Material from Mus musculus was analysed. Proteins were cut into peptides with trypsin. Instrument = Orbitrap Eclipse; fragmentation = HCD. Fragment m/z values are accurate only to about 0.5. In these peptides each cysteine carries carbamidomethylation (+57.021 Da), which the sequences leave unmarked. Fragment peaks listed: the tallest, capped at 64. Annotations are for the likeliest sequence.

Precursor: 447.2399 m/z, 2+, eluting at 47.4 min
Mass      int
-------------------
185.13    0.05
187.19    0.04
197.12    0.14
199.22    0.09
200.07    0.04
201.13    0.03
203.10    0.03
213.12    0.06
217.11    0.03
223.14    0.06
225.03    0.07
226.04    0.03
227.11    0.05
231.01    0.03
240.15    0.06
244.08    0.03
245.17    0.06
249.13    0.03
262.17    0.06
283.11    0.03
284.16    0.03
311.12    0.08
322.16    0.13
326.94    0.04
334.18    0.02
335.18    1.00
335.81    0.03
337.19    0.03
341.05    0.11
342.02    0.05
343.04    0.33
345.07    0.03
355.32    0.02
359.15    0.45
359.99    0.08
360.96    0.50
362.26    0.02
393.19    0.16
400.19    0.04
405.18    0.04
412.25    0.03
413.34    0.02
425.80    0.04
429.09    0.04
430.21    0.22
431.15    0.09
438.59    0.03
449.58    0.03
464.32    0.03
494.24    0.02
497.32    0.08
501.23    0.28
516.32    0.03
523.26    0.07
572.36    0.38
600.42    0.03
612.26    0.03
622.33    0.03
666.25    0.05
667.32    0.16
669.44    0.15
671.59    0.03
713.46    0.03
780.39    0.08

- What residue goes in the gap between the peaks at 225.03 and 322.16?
  The peaks are 97.13 apart, matching proline (P) with residue mass 97.05.

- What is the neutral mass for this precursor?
  The value is 892.465 Da, the product of (m/z − 1.00728) and 2.

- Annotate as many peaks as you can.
  197.12 = a2, 225.03 = b2, 244.08 = y2-18, 262.17 = y2, 322.16 = b3, 335.18 = y7^2, 359.15 = y3, 359.99 = y3 M+1, 393.19 = b4, 412.25 = y4-18, 430.21 = y4, 431.15 = y4 M+1, 464.32 = b5, 501.23 = y5, 572.36 = y6, 669.44 = y7

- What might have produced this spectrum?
  (pyro)-QLPAAAPDK - very strong, 99%

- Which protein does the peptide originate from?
  cAMP-regulated phosphoprotein 19 (Arpp19, P56212), residues 76 to 84.

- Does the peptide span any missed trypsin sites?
  Zero missed sites.